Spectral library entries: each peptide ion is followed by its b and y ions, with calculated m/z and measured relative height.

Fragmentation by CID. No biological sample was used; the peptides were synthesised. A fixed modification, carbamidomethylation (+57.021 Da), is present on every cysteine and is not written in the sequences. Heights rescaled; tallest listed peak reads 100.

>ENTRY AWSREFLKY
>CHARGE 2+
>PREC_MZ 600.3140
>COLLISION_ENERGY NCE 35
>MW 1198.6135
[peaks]
1018.547|10 <b8>
942.504|7 <y7>
890.452|100 <b7>
855.472|1 <y6>
777.368|13 <b6>
699.371|1 <y5>
630.299|5 <b5>
570.329|3 <y4>
564.795|3 <y8++>
509.777|12 <b8++>
501.257|4 <b4>
471.756|2 <y7++>
445.730|1 <b7++>
428.240|1 <y6++>
423.260|2 <y3>
389.188|1 <b6++>
345.156|1 <b3>
310.176|11 <y2>
258.124|4 <b2>
251.132|1 <b4++>
182.081|2 <y1>
$$$$

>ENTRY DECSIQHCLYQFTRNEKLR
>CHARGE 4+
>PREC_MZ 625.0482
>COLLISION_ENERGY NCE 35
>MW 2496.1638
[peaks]
1191.576|1 <y18++>
1143.456|1 <b9>
1127.054|1 <y17++>
1105.491|1 <b17++>
1063.601|1 <y8>
1041.444|1 <b16++>
1030.372|1 <b8>
1003.523|1 <y15++>
946.981|3 <y14++>
919.901|2 <b14++>
916.532|1 <y7>
882.952|5 <y13++>
870.341|2 <b7>
841.851|5 <b13++>
815.485|15 <y6>
814.422|18 <y12++>
794.720|6 <y18+++>
791.327|4 <b12++>
737.330|6 <b17+++>
734.407|11 <y11++>
733.282|3 <b6>
698.362|100 <y16+++>
694.632|5 <b16+++>
677.865|17 <y10++>
669.351|15 <y15+++>
659.383|4 <y5>
653.763|5 <b10++>
651.617|3 <b15+++>
631.656|3 <y14+++>
613.603|19 <b14+++>
605.224|19 <b5>
596.333|37 <y9++>
588.970|15 <y13+++>
572.232|8 <b9++>
545.341|7 <y4>
543.284|7 <y12+++>
532.304|12 <y8++>
515.690|2 <b8++>
492.139|3 <b4>
489.940|3 <y11+++>
458.770|5 <y7++>
452.246|4 <y10+++>
435.674|3 <b7++>
416.298|4 <y3>
408.246|1 <y6++>
405.107|8 <b3>
355.205|2 <y8+++>
330.195|1 <y5++>
306.182|1 <y7+++>
288.203|2 <y2>
273.174|1 <y4++>
272.500|2 <y6+++>
245.077|10 <b2>
220.466|1 <y5+++>
175.119|1 <y1>
$$$$

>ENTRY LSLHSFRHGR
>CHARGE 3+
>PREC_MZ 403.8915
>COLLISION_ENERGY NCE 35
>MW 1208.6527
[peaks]
841.468|1 <b7>
759.401|1 <y6>
685.367|1 <b6>
672.369|1 <y5>
548.792|99 <y9++>
538.298|1 <b5>
525.300|1 <y4>
518.278|1 <b9++>
505.276|95 <y8++>
489.767|1 <b8++>
451.266|4 <b4>
448.734|100 <y7++>
421.238|3 <b7++>
380.204|43 <y6++>
343.187|1 <b6++>
336.688|4 <y5++>
314.207|7 <b3>
263.154|1 <y4++>
232.140|1 <y2>
226.137|1 <b4++>
201.123|12 <b2>
185.103|1 <y3++>
175.119|2 <y1>
$$$$

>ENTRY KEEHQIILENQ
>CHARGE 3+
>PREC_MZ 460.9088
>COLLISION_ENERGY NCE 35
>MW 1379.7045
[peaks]
1120.600|1 <b9>
994.532|1 <y8>
991.557|1 <b8>
878.473|1 <b7>
857.473|1 <y7>
765.389|1 <b6>
729.414|1 <y6>
652.305|1 <b5>
626.812|22 <y10++>
617.825|100 <b10++>
560.803|53 <b9++>
524.246|1 <b4>
503.246|1 <y4>
496.282|31 <b8++>
439.740|20 <b7++>
390.162|1 <y3>
387.187|1 <b3>
383.198|3 <b6++>
326.656|1 <b5++>
261.119|4 <y2>
258.145|1 <b2>
194.097|1 <b3++>
147.076|7 <y1>
$$$$

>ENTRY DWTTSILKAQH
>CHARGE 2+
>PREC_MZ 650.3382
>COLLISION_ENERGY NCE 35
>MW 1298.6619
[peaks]
1184.642|1 <y10>
1144.600|79 <b10>
1016.541|15 <b9>
998.563|55 <y9>
945.504|7 <b8>
897.515|79 <y8>
817.409|18 <b7>
796.468|74 <y7>
709.436|42 <y6>
704.325|9 <b6>
596.352|100 <y5>
592.825|98 <y10++>
591.241|10 <b5>
504.209|5 <b4>
499.785|67 <y9++>
483.267|52 <y4>
473.256|9 <b8++>
449.261|16 <y8++>
403.161|15 <b3>
398.737|8 <y7++>
355.221|27 <y6++>
355.172|27 <y3>
302.114|26 <b2>
284.135|19 <y2>
$$$$

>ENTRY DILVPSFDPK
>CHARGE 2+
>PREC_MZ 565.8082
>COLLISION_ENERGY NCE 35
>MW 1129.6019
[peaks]
984.504|1 <b9>
902.498|22 <y8>
887.451|4 <b8>
789.414|17 <y7>
772.424|1 <b7>
690.346|100 <y6>
625.356|1 <b6>
593.293|1 <y5>
538.324|1 <b5>
508.295|1 <y9++>
506.261|1 <y4>
451.753|4 <y8++>
441.271|52 <b4>
395.211|1 <y7++>
359.193|1 <y3>
345.676|2 <y6++>
342.202|28 <b3>
297.150|2 <y5++>
244.166|3 <y2>
229.118|10 <b2>
$$$$

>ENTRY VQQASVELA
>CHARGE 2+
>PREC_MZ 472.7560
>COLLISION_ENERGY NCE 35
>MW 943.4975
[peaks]
855.457|17 <b8>
845.436|1 <y8>
742.373|100 <b7>
717.378|6 <y7>
613.330|97 <b6>
589.319|11 <y6>
518.282|19 <y5>
514.262|36 <b5>
431.250|59 <y4>
427.230|35 <b4>
356.193|17 <b3>
332.182|66 <y3>
228.134|7 <b2>
203.139|26 <y2>
$$$$

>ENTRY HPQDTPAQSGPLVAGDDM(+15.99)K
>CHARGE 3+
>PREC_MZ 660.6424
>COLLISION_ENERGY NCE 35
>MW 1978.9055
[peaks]
1502.716|1 <y15>
1233.578|1 <y12>
1229.591|1 <b12>
1116.507|1 <b11>
1105.519|4 <y11>
1019.454|14 <b10>
1018.487|5 <y10>
962.433|13 <b9>
961.466|17 <y9>
921.931|1 <y18++>
917.407|5 <b18++>
875.401|8 <b8>
864.413|2 <y8>
809.375|1 <y16++>
786.376|6 <b16++>
751.329|15 <y7>
747.342|5 <b7>
728.863|13 <b15++>
701.338|14 <y14++>
700.352|100 <b14++>
664.833|4 <b13++>
652.261|49 <y6>
617.293|5 <y12++>
615.299|26 <b12++>
581.224|71 <y5>
579.252|9 <b5>
558.757|6 <b11++>
553.263|7 <y11++>
524.202|8 <y4>
510.231|7 <b10++>
509.747|12 <y10++>
481.720|27 <b9++>
481.237|27 <y9++>
478.204|1 <b4>
438.204|6 <b8++>
409.175|4 <y3>
376.168|1 <y7++>
374.175|3 <b7++>
363.178|1 <b3>
338.656|1 <b6++>
294.148|2 <y2>
291.115|1 <y5++>
290.130|1 <b5++>
239.606|1 <b4++>
235.119|2 <b2>
$$$$

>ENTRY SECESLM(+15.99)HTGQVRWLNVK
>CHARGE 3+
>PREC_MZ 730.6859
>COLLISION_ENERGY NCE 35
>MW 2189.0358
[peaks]
1531.663|1 <b13>
1375.562|1 <b12>
1337.744|1 <y11>
1276.493|2 <b11>
1200.685|6 <y10>
1099.637|4 <y9>
1091.413|7 <b9>
1042.616|3 <y8>
990.366|20 <b8>
987.488|100 <y16++>
972.938|19 <b16++>
915.917|11 <b15++>
914.557|14 <y7>
907.473|64 <y15++>
859.375|6 <b14++>
853.307|7 <b7>
842.951|100 <y14++>
815.489|13 <y6>
799.435|33 <y13++>
766.335|6 <b13++>
742.893|28 <y12++>
706.271|25 <b6>
688.284|23 <b12++>
669.375|51 <y11++>
638.750|20 <b11++>
600.846|27 <y10++>
593.187|8 <b5>
574.721|8 <b10++>
550.322|23 <y9++>
546.210|4 <b9++>
521.811|6 <y8++>
506.155|7 <b4>
495.686|4 <b8++>
473.308|6 <y4>
408.248|5 <y6++>
377.113|11 <b3>
360.224|4 <y3>
330.197|3 <y5++>
246.181|3 <y2>
237.158|1 <y4++>
217.082|5 <b2>
$$$$